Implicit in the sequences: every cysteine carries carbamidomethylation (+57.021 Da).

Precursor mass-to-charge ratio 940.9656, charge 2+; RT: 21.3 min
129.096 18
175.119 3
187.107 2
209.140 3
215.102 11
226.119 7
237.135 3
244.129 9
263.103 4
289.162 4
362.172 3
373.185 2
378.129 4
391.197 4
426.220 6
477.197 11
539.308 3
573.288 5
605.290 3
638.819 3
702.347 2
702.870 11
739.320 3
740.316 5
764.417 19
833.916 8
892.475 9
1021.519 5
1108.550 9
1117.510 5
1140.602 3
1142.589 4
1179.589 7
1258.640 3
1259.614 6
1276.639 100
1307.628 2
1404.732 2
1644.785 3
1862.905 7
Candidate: VDFDKPASEQPQLHNR
Probability correct: 0.99
Modified residues: none | Formula: C81H125N25O27 | Precursor error: -0.5 ppm | Matched intensity: 82% | Cleavages seen: 13 of 15 | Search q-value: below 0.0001 | Organism: Sordaria macrospora | Order not fixed by the main ion series: V1-D2, P11-Q12
Fragment annotation: 175.119 y1 | 289.162 y2 | 426.220 y3 | 539.308 y4 | 764.417 y6 | 892.475 y7 | 1021.519 y8 | 1108.550 y9 | 1179.589 y10 | 1276.639 y11 | 638.819 y11^2+ | 1404.732 y12 | 702.870 y12^2+ | 833.916 y14^2+ | 215.102 b2 | 362.172 b3 | 477.197 b4 | 605.290 b5 | 702.347 b6 | 1117.510 b10 | 1258.640 y11-H2O | 1259.614 y11-NH3 | 187.107 a2 | 226.119 int QP | 244.129 int DK | 263.103 int DF | 378.129 int DFD | 391.197 int FDK

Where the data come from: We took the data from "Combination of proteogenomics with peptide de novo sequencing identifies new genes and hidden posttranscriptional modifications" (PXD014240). The sample material stems from Sordaria macrospora. For digestion, trypsin was used.